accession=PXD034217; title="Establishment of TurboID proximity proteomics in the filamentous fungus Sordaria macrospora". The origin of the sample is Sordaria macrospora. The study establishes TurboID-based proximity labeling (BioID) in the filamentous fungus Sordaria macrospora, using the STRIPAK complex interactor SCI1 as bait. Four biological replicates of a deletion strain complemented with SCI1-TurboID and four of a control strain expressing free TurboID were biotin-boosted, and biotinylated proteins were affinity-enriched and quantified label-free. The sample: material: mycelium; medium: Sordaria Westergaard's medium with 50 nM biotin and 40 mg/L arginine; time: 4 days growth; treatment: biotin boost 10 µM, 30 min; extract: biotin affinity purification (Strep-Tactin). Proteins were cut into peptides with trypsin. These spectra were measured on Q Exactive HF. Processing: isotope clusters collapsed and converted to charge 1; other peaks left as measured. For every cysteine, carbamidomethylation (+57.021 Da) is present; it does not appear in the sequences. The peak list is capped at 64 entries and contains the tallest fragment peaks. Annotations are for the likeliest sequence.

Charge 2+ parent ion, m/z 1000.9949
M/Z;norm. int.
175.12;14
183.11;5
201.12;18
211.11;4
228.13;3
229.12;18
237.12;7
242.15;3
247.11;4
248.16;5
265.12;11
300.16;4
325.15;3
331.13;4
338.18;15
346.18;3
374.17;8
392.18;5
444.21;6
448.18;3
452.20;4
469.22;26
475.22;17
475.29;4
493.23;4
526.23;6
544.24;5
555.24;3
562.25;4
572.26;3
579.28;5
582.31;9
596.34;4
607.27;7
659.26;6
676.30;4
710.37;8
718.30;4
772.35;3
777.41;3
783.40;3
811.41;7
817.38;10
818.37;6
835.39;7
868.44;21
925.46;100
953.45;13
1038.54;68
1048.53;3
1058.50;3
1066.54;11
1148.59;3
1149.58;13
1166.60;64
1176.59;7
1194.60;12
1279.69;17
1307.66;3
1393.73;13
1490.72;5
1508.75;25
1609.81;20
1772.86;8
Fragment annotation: 175.12 y1, 201.12 a2, 211.11 b2-H2O, 228.13 internal-NL, 229.12 b2, 237.12 internal-YT-CO, 242.15 internal-LQ, 247.11 internal-YT-H2O, 265.12 internal-YT, 331.13 internal-TS[+27.9949]N, 338.18 y2, 374.17 b3-H2O, 392.18 b3, 444.21 internal-TS[+27.9949]NL, 452.20 y3-NH3, 469.22 y3, 475.22 b4-H2O, 493.23 b4, 582.31 y4, 710.37 y5, 811.41 y6, 817.38 b7-H2O, 835.39 b7, 868.44 y7, 925.46 y8, 1038.54 y9, 1148.59 y10-H2O, 1149.58 y10-NH3, 1166.60 y10, 1279.69 y11, 1393.73 y12, 1508.75 y13, 1609.81 y14, 1772.86 y15
Likeliest peptide: EVYTS[+27.9949]NLQLGGTQIMYR
Conf.: fairly high
Other candidates: none found
Modified residues: formylation on S5
Monoisotopic mass: 1999.9673 Da
Mass error: +4.0 ppm
Matched intensity: 79%
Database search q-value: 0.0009
Organism: Sordaria macrospora
Precursor neutral mass: 1999.975 Da